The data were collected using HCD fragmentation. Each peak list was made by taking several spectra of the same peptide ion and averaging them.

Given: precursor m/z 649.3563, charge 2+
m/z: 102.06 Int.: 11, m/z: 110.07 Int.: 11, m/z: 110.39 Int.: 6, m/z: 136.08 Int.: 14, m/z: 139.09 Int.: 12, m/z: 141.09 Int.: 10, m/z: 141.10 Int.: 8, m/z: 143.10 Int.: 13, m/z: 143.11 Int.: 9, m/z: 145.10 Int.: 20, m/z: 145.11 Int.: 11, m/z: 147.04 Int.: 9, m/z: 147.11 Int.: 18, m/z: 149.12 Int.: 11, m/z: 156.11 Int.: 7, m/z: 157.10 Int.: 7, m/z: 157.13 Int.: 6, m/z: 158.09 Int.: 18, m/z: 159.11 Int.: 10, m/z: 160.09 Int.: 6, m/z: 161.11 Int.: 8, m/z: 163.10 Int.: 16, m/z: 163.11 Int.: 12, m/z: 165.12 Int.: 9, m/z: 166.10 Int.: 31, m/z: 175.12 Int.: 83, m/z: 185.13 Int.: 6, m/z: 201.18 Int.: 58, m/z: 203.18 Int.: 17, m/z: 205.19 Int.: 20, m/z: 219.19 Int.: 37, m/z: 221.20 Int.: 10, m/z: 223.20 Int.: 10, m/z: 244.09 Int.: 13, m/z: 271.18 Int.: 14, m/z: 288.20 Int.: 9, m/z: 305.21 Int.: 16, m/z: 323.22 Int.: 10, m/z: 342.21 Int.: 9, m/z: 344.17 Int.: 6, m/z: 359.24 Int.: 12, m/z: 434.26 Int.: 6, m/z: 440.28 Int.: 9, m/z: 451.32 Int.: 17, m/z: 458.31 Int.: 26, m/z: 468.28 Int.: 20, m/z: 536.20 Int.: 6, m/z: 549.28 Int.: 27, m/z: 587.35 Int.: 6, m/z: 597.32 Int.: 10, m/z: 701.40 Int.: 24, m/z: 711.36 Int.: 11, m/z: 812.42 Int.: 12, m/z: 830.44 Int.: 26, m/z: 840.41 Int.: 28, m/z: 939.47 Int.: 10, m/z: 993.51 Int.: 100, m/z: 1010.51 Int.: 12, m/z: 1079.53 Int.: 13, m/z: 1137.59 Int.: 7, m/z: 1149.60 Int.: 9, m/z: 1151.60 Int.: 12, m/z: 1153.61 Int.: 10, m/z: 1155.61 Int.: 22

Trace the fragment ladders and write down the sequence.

The precursor at m/z 649.3563, charge 2+, has a neutral mass of 1296.698 Da.

The y ladder begins at 19.018 (water plus a proton) and is read from the C-terminus:
y1 175.12: +156.10 = R
y2 288.20: +113.08 = L/I
y3 359.24: +71.04 = A
y4 458.31: +99.07 = V
y5 587.35: +129.04 = E
y6 701.40: +114.05 = N
y7 830.44: +129.04 = E
Last y -> MH+ (whole peptide): 467.27 = Y with the terminal +304.21

b series | from N-terminus | start H+ (1.007):
b1 468.28: +467.27 = Y with the terminal +304.21
b2 597.32: +129.04 = E
b3 711.36: +114.04 = N
b4 840.41: +129.05 = E
b5 939.47: +99.06 = V
b6 1010.51: +71.04 = A
(MH+ - H2O) less the final b ion: 269.18 = a gap (could be L/I + R, in either order)

The sequence assigned to this spectrum is [iTRAQ8plex]-YENEVALR, and its computed mass is 1296.698 Da. Note that the steps do not separate L from I.

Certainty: 99%
Fragment matches:
175.12  y1
288.20  y2
359.24  y3
458.31  y4
587.35  y5
701.40  y6
830.44  y7
468.28  b1
597.32  b2
711.36  b3
840.41  b4
939.47  b5
1010.51  b6
158.09  y1-NH3
271.18  y2-NH3
342.21  y3-NH3
812.42  y7-H2O
440.28  a1
157.13  AL-CO internal
185.13  AL internal
244.09  EN internal
102.06  imm(E)
136.08  imm(Y)
305.21  whole tag